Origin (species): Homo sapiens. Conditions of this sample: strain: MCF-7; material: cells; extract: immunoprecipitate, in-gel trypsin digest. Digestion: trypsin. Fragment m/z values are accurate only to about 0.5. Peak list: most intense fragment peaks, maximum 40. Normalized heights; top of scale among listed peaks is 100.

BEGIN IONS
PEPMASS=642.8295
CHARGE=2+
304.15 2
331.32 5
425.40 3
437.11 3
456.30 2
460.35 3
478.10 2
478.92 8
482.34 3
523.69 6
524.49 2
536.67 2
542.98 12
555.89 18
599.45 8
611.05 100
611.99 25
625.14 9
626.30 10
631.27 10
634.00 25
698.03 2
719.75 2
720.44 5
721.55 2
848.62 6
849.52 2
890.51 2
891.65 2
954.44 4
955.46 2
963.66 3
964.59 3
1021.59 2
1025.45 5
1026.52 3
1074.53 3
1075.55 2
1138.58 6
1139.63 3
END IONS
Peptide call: SSFDKM(+15.99)IEAIK
Confidence: confident, 99%
Calculated mass: 1283.6431 Da
Precursor mass error: +1.0 ppm
Cleavages seen: 9 of 10
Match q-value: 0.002
Protein: FACT complex subunit SPT16 (SUPT16H, Q9Y5B9)
Protein positions: 116-126
Taxon: Homo sapiens
Identified fragments:
| m/z | ion |
|---|---|
| 304.15 | b3-H2O+ |
| 331.32 | y3+ |
| 437.11 | b4+ |
| 460.35 | y4+ |
| 482.34 | y8++ |
| 555.89 | y9++ |
| 599.45 | y10++ |
| 634.00 | prec-H2O++ |
| 720.44 | y6+ |
| 721.55 | y6+ isotope |
| 848.62 | y7+ |
| 849.52 | y7+ isotope |
| 954.44 | b8+ |
| 955.46 | b8+ isotope |
| 963.66 | y8+ |
| 1025.45 | b9+ |
| 1026.52 | b9+ isotope |
| 1138.58 | b10+ |
| 1139.63 | b10+ isotope |